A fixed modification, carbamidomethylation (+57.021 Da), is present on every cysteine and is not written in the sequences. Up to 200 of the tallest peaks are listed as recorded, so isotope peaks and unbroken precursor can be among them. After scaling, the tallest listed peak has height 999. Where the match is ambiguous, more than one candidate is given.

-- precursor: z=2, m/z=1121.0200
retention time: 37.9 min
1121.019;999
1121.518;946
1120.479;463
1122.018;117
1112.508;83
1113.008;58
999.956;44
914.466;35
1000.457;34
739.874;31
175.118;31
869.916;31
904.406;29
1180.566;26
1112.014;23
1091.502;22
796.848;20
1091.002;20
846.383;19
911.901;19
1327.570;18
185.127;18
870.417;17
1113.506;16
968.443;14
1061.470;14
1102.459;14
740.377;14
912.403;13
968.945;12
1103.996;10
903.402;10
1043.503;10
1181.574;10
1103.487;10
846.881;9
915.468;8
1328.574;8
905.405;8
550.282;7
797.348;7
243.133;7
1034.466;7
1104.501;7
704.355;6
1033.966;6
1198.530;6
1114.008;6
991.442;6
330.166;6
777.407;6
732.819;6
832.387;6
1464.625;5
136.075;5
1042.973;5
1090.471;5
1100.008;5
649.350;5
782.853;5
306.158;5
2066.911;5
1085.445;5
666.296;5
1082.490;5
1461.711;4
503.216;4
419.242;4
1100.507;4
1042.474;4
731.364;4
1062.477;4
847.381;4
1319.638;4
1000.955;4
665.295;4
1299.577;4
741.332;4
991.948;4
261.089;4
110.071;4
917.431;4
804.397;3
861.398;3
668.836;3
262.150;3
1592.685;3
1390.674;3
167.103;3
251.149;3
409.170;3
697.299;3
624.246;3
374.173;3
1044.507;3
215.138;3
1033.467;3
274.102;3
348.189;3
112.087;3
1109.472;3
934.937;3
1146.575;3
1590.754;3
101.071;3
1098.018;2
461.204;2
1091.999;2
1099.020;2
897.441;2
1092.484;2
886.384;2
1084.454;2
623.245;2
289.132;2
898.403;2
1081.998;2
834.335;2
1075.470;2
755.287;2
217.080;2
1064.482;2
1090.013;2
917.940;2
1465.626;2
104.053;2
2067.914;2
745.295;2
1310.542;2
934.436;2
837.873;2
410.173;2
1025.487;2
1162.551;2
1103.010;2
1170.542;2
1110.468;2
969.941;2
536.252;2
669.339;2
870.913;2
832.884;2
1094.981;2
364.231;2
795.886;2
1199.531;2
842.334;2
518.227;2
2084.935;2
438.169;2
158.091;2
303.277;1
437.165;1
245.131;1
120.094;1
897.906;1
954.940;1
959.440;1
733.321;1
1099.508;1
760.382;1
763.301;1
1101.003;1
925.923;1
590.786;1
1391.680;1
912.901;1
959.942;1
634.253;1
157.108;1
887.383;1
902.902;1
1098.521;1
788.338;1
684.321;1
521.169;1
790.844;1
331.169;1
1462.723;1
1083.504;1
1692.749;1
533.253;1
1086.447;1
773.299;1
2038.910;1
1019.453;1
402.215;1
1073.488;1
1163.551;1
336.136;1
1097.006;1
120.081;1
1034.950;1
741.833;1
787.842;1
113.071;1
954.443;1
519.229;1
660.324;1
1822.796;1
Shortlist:
#1 LEMEMEAARHEHQVMLMR	confident, 99%
Modifications: none
Formula: C92H153N29O28S4
Mass error: -3.0 ppm
Explained intensity: 78%
Bond coverage: 17 of 17
From protein: Non-POU domain-containing octamer-binding protein (NONO, Q15233)
Location: 296-313
Neutral mass: 2240.025 Da
Residues the ladder does not order: none
Peak assignments: y1 175.118, y2 306.158, y3 419.242, y4 550.282, y5 649.350, y6 777.407, y7 914.466, y8 1043.503, y9 1180.566, y9++ 590.786, y10++ 668.836, y11++ 704.355, y12++ 739.874, y13++ 804.397, y14++ 869.916, y15++ 934.436, y16++ 999.956, y17++ 1064.482, b2 243.133, b3 374.173, b4 503.216, b5 634.253, b6 763.301, b7 834.335, b9 1061.470, b10 1198.530, b11 1327.570, b12 1464.625, b12++ 732.819, b13 1592.685, b13++ 796.848, b14++ 846.383, b15 1822.796, b15++ 911.901, b16++ 968.443, b17 2066.911, b17++ 1033.966, y1-H2O 157.108, y1-NH3 158.091, y2-NH3 289.132, y3-NH3 402.215, y4-NH3 533.253, y6-NH3 760.382, y7-NH3 897.441, y9-H2O 1162.551, y10-NH3 1319.638, y10-NH3++ 660.324, y11-NH3 1390.674, y12-NH3 1461.711, y12-NH3++ 731.364, y13-NH3 1590.754, y13-NH3++ 795.886, y14-NH3++ 861.398, y15-NH3++ 925.923, y16-NH3++ 991.442, b11-NH3 1310.542, b13-H2O++ 787.842, b13-NH3++ 788.338, b14-NH3++ 837.873, b15-H2O++ 902.902, b16-H2O++ 959.440, a2 215.138, a10 1170.542, a11 1299.577, p-H2O++ 1112.014, p-NH3++ 1112.508, p++ 1121.019, internal ML 245.131, internal EM 261.089, internal EMEM 521.169, imm Q 101.071, imm M 104.053, imm H 110.071, imm R-NH3 112.087, y10++ 13C 669.339, b12++ 13C 733.321, y12++ 13C 740.377, b13++ 13C 797.348, b14++ 13C 846.881, b14++ 13C2 847.381, y14++ 13C 870.417, y14++ 13C2 870.913, b15++ 13C 912.403, b15++ 13C2 912.901, y7 13C 915.468, y15++ 13C 934.937, b16-H2O++ 13C 959.942, b16++ 13C 968.945, y16-NH3++ 13C 991.948, y16++ 13C 1000.457, y16++ 13C2 1000.955, b17++ 13C 1034.466, y8 13C 1044.507, b9 13C 1062.477, p-NH3++ 13C 1113.008, p-NH3++ 13C2 1113.506, p-NH3++ 13C3 1114.008, p++ 13C 1121.518, p++ 13C2 1122.018, y9-H2O 13C 1163.551, y9 13C 1181.574, b10 13C 1199.531, b11 13C 1328.574, y11-NH3 13C 1391.680, y12-NH3 13C 1462.723, b12 13C 1465.626, b17 13C 2067.914

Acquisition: Sample species: Homo sapiens. Sample conditions: strain: HEK293; material: cells; extract: total proteome; method: SILAC labelling; fraction: 12. Peptides were generated by digestion with trypsin. Acquired with HCD fragmentation.